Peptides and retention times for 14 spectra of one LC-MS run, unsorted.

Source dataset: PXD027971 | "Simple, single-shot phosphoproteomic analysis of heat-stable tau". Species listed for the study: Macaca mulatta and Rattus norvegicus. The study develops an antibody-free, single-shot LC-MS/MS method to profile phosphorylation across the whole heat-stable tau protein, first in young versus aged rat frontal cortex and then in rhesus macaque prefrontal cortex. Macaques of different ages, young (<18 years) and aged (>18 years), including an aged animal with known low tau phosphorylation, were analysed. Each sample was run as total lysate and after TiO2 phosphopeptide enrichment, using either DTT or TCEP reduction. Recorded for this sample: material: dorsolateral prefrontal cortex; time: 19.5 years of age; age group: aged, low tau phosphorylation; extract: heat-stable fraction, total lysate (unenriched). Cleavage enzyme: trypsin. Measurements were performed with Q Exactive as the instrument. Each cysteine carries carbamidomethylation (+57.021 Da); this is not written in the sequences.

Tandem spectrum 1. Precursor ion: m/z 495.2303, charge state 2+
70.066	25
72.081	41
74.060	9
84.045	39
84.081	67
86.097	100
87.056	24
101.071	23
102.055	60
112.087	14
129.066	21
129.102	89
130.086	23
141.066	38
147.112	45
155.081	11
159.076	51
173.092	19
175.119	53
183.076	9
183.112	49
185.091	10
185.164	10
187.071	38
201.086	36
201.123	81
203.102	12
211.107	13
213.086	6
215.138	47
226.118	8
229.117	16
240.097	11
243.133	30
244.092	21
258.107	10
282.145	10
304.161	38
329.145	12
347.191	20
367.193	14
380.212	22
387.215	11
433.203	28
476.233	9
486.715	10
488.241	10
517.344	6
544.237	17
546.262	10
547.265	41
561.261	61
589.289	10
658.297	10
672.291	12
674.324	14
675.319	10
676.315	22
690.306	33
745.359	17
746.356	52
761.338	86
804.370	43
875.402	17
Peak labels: y_1+ +R at 175.119 | y_2+ +E at 304.161 | y_3+ +E at 433.203 | y_4+ +Q at 561.261 | y_5+ +E at 690.306 | y_6+ +A at 761.338 | b_2+ +EV at 229.117 | y_4-NH3+ at 544.237 | y_5-H2O+ at 672.291 | b_2-H2O+ at 211.107 | b_3-H2O+ at 282.145 | a_1+ at 102.055 | a_2+ at 201.123 | precursor-NH3++ at 486.715 | AEQ internal at 329.145 | imm(V) at 72.081 | imm(E-H2O) at 84.045 | imm(Q) at 101.071 | imm(R-NH3) at 112.087
Putative peptide: EVAEQEER
Confidence: 99%
RT: 21.8 min

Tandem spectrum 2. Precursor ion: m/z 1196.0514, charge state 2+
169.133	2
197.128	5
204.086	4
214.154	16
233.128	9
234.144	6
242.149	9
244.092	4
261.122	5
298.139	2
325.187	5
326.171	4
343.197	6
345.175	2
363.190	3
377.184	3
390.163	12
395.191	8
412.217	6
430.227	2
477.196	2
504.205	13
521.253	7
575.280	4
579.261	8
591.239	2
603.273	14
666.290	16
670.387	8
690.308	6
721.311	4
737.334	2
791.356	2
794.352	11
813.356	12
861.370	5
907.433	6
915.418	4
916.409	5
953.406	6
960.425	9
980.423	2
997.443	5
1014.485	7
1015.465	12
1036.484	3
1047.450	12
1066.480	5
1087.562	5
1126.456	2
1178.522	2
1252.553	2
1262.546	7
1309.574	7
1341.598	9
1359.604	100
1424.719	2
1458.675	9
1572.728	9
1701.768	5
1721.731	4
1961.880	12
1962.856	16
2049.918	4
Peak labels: y_2+ +SK at 234.144 | y_3+ +E at 363.190 | y_5+ +SE at 579.261 | y_6+ +S at 666.290 | y_7+ +F at 813.356 | y_8+ +F at 960.425 | y_9+ +S at 1047.450 | y_11+ +SQ at 1262.546 | y_12+ +P at 1359.604 | y_13+ +V at 1458.675 | y_14+ +N at 1572.728 | y_15+ +E at 1701.768 | y_17+ +PY at 1961.880 | b_2+ +QI at 242.149 | b_3+ +T at 343.197 | b_4+ +S at 430.227 | y_3-H2O+ at 345.175 | y_12-H2O+ at 1341.598 | y_19-H2O++ at 1066.480 | b_3-H2O+ at 325.187 | b_3-NH3+ at 326.171 | b_4-H2O+ at 412.217 | b_8-H2O+ at 915.418 | b_8-NH3+ at 916.409 | b_9-H2O+ at 1014.485 | b_9-NH3+ at 1015.465 | a_2+ at 214.154 | VP-CO internal at 169.133 | VP internal at 197.128 | PY-CO internal at 233.128 | EN internal at 244.092 | PY internal at 261.122 | PYE internal at 390.163 | SPYE internal at 477.196 | PYEN internal at 504.205 | PYENV internal at 603.273
Putative peptide: QITSPYENVPSQSFFSSEESK
Confidence: 99%
RT: 120.9 min

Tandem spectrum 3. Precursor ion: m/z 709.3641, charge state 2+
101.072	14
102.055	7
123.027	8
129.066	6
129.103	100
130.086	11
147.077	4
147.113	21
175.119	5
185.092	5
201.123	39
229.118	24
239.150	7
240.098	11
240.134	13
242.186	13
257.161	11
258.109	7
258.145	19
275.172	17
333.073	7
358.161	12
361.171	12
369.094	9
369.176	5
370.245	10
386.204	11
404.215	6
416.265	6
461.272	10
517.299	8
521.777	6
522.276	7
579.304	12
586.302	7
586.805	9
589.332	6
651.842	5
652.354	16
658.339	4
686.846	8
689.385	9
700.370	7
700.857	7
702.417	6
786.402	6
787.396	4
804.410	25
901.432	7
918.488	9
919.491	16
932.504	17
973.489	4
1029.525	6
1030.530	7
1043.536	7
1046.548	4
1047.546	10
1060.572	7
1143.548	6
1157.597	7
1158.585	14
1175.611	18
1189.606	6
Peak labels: y_1+ +K at 147.113 | y_2+ +Q at 275.172 | y_3+ +E at 404.215 | y_4+ +L at 517.299 | y_6+ +TA at 689.385 | y_7+ +D at 804.410 | y_8+ +K at 932.504 | y_9+ +Q at 1060.572 | y_10+ +E at 1189.606 | b_2+ +DL at 229.118 | b_3+ +E at 358.161 | b_8+ at 901.432 | b_10+ +LE at 1143.548 | y_1-H2O+ at 129.103 | y_1-NH3+ at 130.086 | y_2-H2O+ at 257.161 | y_2-NH3+ at 258.145 | y_3-H2O+ at 386.204 | y_7-H2O+ at 786.402 | y_9-NH3+ at 1043.536 | y_9-H2O++ at 521.777 | y_9-NH3++ at 522.276 | y_10-H2O++ at 586.302 | a_2+ at 201.123 | EQ-H2O internal at 240.098 | EQ internal at 258.109 | imm(Q) at 101.072 | imm(E) at 102.055 | y_10-H2O++ iso1 at 586.805
Putative peptide: DLEQKDTALEQK
Confidence: 99%
Probable second peptide in the scan: LKQQSELQSQVK [z=2] - b_2+ at 242.186 | b_3+ at 370.245 | y_4+ at 461.272 | y_5+ at 589.332 | y_6+ at 702.417 | y_8+ at 918.488 | y_9+ at 1046.548
RT: 49.8 min

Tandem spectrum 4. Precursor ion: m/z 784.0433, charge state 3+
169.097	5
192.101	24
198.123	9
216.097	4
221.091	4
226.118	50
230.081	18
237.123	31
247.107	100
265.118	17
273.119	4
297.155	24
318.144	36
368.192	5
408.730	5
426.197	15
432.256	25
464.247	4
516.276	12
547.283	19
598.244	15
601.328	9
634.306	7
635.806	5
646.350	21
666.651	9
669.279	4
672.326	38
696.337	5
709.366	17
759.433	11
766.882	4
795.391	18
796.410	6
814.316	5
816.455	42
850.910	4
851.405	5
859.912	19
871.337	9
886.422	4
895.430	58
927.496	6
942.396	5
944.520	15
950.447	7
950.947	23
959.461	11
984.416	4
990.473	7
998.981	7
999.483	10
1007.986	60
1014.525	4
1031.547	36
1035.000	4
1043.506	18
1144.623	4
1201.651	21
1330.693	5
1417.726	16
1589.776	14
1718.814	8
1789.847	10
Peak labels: y_3+ +REK at 432.256 | y_4+ +D at 547.283 | y_5+ +V at 646.350 | y_6+ +L at 759.433 | y_7+ +G at 816.455 | y_7++ at 408.730 | y_8+ +Q at 944.520 | y_9+ +S at 1031.547 | y_9++ at 516.276 | y_10+ +L at 1144.623 | y_11+ +G at 1201.651 | y_11++ at 601.328 | y_12+ +E at 1330.693 | y_13+ +S at 1417.726 | y_13++ at 709.366 | y_14++ +D at 766.882 | y_15+ +G at 1589.776 | y_15++ at 795.391 | y_16+ +E at 1718.814 | y_16++ at 859.912 | y_17+ +A at 1789.847 | y_17++ at 895.430 | y_18++ +Q at 959.461 | y_19++ +P at 1007.986 | y_19+++ at 672.326 | y_20++ +A at 1043.506 | b_2+ +YT at 265.118 | y_8-NH3+ at 927.496 | y_8-NH3++ at 464.247 | y_9-NH3+ at 1014.525 | y_16-H2O++ at 850.910 | y_16-NH3++ at 851.405 | y_17-H2O++ at 886.422 | y_18-H2O++ at 950.447 | y_18-NH3++ at 950.947 | y_19-H2O++ at 998.981 | y_20-NH3++ at 1035.000 | b_2-H2O+ at 247.107 | b_3-H2O+ at 318.144 | a_2+ at 237.123 | AP internal at 169.097 | PQ-CO internal at 198.123 | SQ internal at 216.097 | PQ internal at 226.118 | SQG internal at 273.119 | APQ internal at 297.155 | APQA internal at 368.192 | PQAE internal at 426.197 | PQAEGD internal at 598.244 | y_19-H2O++ iso1 at 999.483
Putative peptide: YTAPQAEGDSEGLSQGLVDREK
Confidence: 99%
RT: 87.1 min

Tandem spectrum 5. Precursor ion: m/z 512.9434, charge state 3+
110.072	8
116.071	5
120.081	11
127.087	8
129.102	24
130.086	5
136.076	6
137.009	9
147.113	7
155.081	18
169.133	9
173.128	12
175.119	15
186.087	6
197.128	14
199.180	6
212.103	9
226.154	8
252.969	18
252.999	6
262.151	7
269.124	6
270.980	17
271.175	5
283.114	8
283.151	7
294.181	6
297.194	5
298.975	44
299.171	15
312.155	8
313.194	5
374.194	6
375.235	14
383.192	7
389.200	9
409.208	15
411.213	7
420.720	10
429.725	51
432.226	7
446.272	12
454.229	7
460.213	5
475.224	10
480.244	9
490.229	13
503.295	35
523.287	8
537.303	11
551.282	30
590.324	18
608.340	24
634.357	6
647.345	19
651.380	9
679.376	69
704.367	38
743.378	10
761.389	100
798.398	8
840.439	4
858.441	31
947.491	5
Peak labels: y_1+ +R at 175.119 | y_2+ +S at 262.151 | y_3+ +L at 375.235 | y_4+ +A at 446.272 | y_5+ +G at 503.295 | y_6+ +S at 590.324 | y_7+ +G at 647.345 | y_8+ +G at 704.367 | y_9+ +G at 761.389 | y_10+ +P at 858.441 | y_10++ at 429.725 | b_2+ +KP at 226.154 | b_5+ +PVD at 537.303 | b_6+ +A at 608.340 | b_7+ +A at 679.376 | b_11+ at 947.491 | y_9-H2O+ at 743.378 | y_10-H2O++ at 420.720 | a_7+ at 651.380 | PG-CO internal at 127.087 | PG internal at 155.081 | PV-CO internal at 169.133 | PV internal at 197.128 | PGG internal at 212.103 | PGGG internal at 269.124 | PPV internal at 294.181 | PVD internal at 312.155 | PVDA internal at 383.192 | PPVD internal at 409.208 | PVDAA internal at 454.229 | PPVDA internal at 480.244 | PPVDAA internal at 551.282
Putative peptide: KPPVDAAPGGGSGALSR
Confidence: 99%
RT: 64.8 min

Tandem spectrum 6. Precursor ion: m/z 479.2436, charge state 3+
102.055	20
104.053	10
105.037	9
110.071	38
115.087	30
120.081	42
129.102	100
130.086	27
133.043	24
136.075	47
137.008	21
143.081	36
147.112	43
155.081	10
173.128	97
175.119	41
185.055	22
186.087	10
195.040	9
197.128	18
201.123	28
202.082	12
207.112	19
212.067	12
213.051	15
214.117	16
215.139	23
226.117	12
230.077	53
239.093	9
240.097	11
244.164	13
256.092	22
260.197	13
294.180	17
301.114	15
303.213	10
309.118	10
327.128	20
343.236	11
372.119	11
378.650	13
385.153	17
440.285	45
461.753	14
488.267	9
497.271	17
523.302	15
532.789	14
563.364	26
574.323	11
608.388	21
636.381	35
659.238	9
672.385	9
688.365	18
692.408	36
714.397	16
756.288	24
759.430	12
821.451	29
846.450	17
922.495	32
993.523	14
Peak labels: y_1+ +R at 175.119 | y_2+ +K at 303.213 | y_4+ +FI at 563.364 | y_5+ +E at 692.408 | y_6+ +E at 821.451 | y_7+ +T at 922.495 | y_7++ at 461.753 | y_8++ +A at 497.271 | y_9++ +A at 532.789 | b_2+ +DN at 230.077 | b_3+ +A at 301.114 | y_8-H2O++ at 488.267 | b_2-H2O+ at 212.067 | b_2-NH3+ at 213.051 | a_2+ at 202.082 | AAA internal at 214.117 | imm(E) at 102.055 | imm(F) at 120.081
Putative peptide: DNAAAATEEFIKR
Confidence: 99%
RT: 88.2 min

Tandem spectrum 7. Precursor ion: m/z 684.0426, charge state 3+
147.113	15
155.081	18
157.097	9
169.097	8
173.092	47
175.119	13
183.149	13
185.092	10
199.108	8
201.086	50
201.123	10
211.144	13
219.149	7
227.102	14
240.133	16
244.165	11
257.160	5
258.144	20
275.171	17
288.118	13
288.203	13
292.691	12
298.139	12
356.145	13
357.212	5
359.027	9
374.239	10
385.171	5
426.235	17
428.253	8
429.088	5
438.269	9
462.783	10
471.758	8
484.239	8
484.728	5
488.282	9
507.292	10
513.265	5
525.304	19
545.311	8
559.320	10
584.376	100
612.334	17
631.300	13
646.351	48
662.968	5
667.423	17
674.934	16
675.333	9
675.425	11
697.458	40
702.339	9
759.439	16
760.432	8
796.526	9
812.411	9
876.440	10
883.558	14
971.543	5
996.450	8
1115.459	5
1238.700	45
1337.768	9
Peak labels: y_1+ +K at 147.113 | y_2+ +Q at 275.171 | y_3+ +V at 374.239 | y_4++ +L at 244.165 | y_5+ +P at 584.376 | y_5++ at 292.691 | y_6+ +L at 697.458 | y_7+ +V at 796.526 | y_8+ +S at 883.558 | y_11+ +PEE at 1238.700 | y_12+ +V at 1337.768 | b_2+ +AE at 201.086 | b_3+ +S at 288.118 | b_4+ +P at 385.171 | b_8+ at 812.411 | y_2-H2O+ at 257.160 | y_2-NH3+ at 258.144 | y_3-NH3+ at 357.212 | a_2+ at 173.092 | SP-CO internal at 157.097 | PA internal at 169.097 | LP-CO internal at 183.149 | SP internal at 185.092 | PE-CO internal at 199.108 | LP internal at 211.144 | PE internal at 227.102 | PAE internal at 298.139 | PEE internal at 356.145 | PAEK internal at 426.235 | PLVQ internal at 438.269 | PAEKV internal at 525.304
Putative peptide: AESPAEKVPEESVLPLVQK
Confidence: 99%
RT: 111.5 min

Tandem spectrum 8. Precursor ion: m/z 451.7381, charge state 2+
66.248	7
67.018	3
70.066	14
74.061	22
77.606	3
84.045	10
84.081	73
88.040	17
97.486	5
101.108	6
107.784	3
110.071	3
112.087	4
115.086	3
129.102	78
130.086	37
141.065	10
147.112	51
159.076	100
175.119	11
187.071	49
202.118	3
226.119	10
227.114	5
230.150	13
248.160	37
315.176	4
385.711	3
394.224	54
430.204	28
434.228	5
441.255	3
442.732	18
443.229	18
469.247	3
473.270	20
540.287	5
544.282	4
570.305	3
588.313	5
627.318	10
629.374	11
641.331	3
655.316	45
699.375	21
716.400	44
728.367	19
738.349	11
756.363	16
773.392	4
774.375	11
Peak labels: y_1+ +K at 147.112 | y_2+ +T at 248.160 | y_4+ +PQ at 473.270 | y_5+ +R at 629.374 | y_6+ +S at 716.400 | y_7++ +A at 394.224 | b_2+ +DA at 187.071 | b_4+ +SR at 430.204 | b_6+ +PQ at 655.316 | b_7+ +T at 756.363 | y_1-H2O+ at 129.102 | y_1-NH3+ at 130.086 | y_2-H2O+ at 230.150 | y_6-NH3+ at 699.375 | y_7-NH3++ at 385.711 | b_7-H2O+ at 738.349 | a_1+ at 88.040 | a_2+ at 159.076 | a_6+ at 627.318 | a_7+ at 728.367 | precursor-H2O++ at 442.732 | precursor-NH3++ at 443.229 | PQ internal at 226.119 | ASR internal at 315.176 | imm(P) at 70.066 | imm(T) at 74.061 | imm(Q-NH3) at 84.045 | imm(K-NH3) at 84.081 | imm(K) at 101.108 | imm(R-NH3) at 112.087
Putative peptide: DASRPQTK
Confidence: 99%
RT: 14.8 min

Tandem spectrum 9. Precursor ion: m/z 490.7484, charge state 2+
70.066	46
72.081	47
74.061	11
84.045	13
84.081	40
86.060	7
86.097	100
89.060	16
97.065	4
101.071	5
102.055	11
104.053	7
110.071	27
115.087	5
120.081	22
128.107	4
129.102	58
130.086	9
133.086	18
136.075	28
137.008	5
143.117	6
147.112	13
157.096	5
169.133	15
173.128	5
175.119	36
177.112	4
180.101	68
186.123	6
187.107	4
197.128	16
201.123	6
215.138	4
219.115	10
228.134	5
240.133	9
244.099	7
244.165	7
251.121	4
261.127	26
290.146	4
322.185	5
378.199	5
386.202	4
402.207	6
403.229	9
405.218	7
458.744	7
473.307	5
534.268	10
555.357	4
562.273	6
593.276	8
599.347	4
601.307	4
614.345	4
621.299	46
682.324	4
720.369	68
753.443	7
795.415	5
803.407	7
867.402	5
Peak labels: y_1+ +R at 175.119 | y_2+ +D at 290.146 | y_3+ +L at 403.229 | y_4+ +M at 534.268 | y_5+ +S at 621.299 | y_6+ +V at 720.369 | y_7+ +M(+15.99) at 867.402 | b_2+ +LM(+15.99) at 261.127 | y_3-NH3+ at 386.202 | y_7-CH4SO+ at 803.407 | b_2-CH4SO+ at 197.128 | imm(V) at 72.081 | imm(L/I) at 86.097 | imm(M) at 104.053
Putative peptide: LM(+15.99)VSMLDR
Confidence: 99%
RT: 84.9 min

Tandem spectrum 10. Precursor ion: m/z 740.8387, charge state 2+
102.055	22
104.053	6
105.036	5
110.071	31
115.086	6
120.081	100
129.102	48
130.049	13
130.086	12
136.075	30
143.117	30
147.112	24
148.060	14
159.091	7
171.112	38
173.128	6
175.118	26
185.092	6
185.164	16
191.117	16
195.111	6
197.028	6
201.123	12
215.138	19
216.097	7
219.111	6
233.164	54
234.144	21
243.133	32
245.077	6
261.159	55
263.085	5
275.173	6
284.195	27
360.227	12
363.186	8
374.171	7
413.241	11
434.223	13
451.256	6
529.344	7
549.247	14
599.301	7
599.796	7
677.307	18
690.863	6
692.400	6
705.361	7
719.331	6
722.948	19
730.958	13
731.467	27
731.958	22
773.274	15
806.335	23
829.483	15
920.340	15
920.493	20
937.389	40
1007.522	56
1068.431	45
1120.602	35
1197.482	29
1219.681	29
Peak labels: y_1+ +K at 147.112 | y_2+ +S at 234.144 | y_3+ +E at 363.186 | y_4+ +A at 434.223 | y_5+ +D at 549.247 | y_6+ +Q at 677.307 | y_8+ +ME at 937.389 | y_9+ +M at 1068.431 | y_10+ +E at 1197.482 | b_2+ +GL at 171.112 | b_3+ +L at 284.195 | b_4+ +E at 413.241 | y_1-H2O+ at 129.102 | y_1-NH3+ at 130.086 | a_2+ at 143.117 | LEM internal at 374.171 | imm(E) at 102.055 | imm(M) at 104.053
Putative peptide: GLLEMMEQDAESK
Confidence: 99%
RT: 143.0 min

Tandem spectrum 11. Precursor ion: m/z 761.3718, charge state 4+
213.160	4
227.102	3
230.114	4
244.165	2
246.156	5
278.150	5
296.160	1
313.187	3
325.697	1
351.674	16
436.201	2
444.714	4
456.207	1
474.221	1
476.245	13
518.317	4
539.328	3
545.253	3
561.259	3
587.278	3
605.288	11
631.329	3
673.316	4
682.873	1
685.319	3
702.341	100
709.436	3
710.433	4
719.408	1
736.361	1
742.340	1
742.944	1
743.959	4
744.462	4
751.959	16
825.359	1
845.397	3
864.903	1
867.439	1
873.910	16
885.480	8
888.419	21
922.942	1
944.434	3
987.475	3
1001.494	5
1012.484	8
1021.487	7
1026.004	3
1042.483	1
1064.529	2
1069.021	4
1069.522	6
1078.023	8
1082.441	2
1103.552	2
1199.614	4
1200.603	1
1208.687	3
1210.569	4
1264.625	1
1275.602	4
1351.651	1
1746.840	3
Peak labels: y_2+ +AR at 246.156 | y_4+ +TE at 476.245 | y_5+ +E at 605.288 | y_6+ +P at 702.341 | y_6++ at 351.674 | y_7+ +W at 888.419 | y_7++ at 444.714 | y_8+ +L at 1001.494 | y_10+ +PT at 1199.614 | b_4+ at 474.221 | b_5+ +A at 545.253 | b_6+ +Q at 673.316 | b_9+ +SPS at 944.434 | b_12+ +PPH at 1275.602 | b_14++ +PV at 736.361 | b_16++ +SM at 845.397 | b_17++ +G at 873.910 | b_20++ +PPT at 1021.487 | b_21++ +L at 1078.023 | y_4-NH3++ at 230.114 | y_5-H2O+ at 587.278 | y_6-NH3+ at 685.319 | y_7-NH3++ at 436.201 | b_4-H2O+ at 456.207 | b_7-H2O+ at 742.340 | b_11-NH3++ at 561.259 | b_17-H2O++ at 864.903 | b_20-H2O++ at 1012.484 | b_21-H2O++ at 1069.021 | b_21-NH3++ at 1069.522 | PE internal at 227.102 | PPT-H2O internal at 278.150 | PPT internal at 296.160
Putative peptide: SEKEAQSPSPPHPVSMGPPTLWPETEAR
Confidence: 99%
RT: 130.4 min

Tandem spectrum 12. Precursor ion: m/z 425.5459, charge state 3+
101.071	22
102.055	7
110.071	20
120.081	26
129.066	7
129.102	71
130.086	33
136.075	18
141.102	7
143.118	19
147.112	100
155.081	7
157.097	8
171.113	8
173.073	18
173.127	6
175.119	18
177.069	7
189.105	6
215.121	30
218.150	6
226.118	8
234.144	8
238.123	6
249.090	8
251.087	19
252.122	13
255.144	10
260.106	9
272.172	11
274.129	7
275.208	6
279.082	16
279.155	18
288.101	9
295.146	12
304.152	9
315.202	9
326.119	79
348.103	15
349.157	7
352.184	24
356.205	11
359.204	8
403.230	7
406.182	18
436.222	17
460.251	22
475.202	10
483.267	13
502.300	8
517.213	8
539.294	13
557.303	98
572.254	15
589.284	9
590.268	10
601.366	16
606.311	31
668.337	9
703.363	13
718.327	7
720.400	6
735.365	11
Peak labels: y_1+ +R at 175.119 | y_2+ +P at 272.172 | y_3+ +S at 359.204 | y_4+ +T at 460.251 | y_5+ +P at 557.303 | y_5++ at 279.155 | b_2+ +GP at 155.081 | b_4+ +HG at 349.157 | b_5+ +G at 406.182 | b_6++ +P at 252.122 | b_7+ +S at 590.268 | b_8+ +Q at 718.327 | y_2-NH3+ at 255.144 | y_5-H2O+ at 539.294 | y_6-NH3+ at 668.337 | b_3-H2O+ at 274.129 | b_7-H2O+ at 572.254 | imm(Q) at 101.071 | imm(H) at 110.071
Putative peptide: GPHGGPSQPTSPR
Confidence: 99%
RT: 34.3 min

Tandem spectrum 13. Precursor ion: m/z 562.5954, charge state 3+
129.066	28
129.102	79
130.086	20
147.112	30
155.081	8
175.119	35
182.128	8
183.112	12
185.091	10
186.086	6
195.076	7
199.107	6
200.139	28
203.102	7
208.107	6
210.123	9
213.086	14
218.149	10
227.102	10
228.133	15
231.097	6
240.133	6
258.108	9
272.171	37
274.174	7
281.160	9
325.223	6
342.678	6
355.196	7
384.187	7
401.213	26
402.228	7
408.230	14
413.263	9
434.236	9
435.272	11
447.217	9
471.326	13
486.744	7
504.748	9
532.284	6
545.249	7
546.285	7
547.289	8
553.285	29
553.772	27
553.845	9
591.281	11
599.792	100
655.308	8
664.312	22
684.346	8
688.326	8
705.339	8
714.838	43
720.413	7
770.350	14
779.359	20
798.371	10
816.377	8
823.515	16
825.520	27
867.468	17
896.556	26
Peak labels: y_1+ +R at 175.119 | y_3+ +PE at 401.213 | y_6+ +GTE at 688.326 | y_8+ +GA at 816.377 | y_9++ +R at 486.744 | y_11++ +PE at 599.792 | y_12++ +E at 664.312 | y_13++ +T at 714.838 | y_14++ +E at 779.359 | b_2+ +GA at 129.066 | b_3+ +E at 258.108 | y_3-NH3+ at 384.187 | y_8-H2O+ at 798.371 | y_11-NH3++ at 591.281 | y_12-H2O++ at 655.308 | y_14-H2O++ at 770.350 | GAG internal at 186.086
Putative peptide: GAETEPERGAGTEPER
Confidence: 99%
RT: 34.5 min

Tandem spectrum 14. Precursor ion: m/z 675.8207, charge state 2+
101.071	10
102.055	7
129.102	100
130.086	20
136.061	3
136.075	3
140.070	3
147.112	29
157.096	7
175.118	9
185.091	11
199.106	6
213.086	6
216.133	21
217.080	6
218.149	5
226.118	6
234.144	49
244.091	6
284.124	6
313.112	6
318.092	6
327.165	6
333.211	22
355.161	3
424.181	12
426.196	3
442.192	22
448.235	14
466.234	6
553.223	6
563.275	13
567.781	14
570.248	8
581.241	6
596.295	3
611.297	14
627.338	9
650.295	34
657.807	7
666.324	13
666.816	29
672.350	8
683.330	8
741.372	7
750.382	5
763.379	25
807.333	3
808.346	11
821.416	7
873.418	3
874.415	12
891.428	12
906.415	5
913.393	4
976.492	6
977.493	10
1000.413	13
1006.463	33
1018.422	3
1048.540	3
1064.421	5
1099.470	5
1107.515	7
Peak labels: y_1+ +K at 147.112 | y_2+ +S at 234.144 | y_3+ +V at 333.211 | y_4+ +D at 448.235 | y_6+ +SD at 650.295 | y_7+ +L at 763.379 | y_8+ +Q at 891.428 | y_9+ +D at 1006.463 | y_10++ +K at 567.781 | y_11++ +S at 611.297 | b_2+ +ES at 217.080 | b_9+ at 1018.422 | y_1-H2O+ at 129.102 | y_1-NH3+ at 130.086 | y_2-H2O+ at 216.133 | y_8-H2O+ at 873.418 | y_8-NH3+ at 874.415 | b_3-H2O+ at 327.165 | b_4-H2O+ at 442.192 | b_5-H2O+ at 570.248 | b_6-H2O+ at 683.330 | b_9-H2O+ at 1000.413 | b_10-H2O+ at 1099.470 | a_1+ at 102.055 | precursor-H2O++ at 666.816 | DQ internal at 244.091 | SDD internal at 318.092 | imm(Q) at 101.071
Putative peptide: ESKDQLSDDVSK
Confidence: 99%
RT: 38.5 min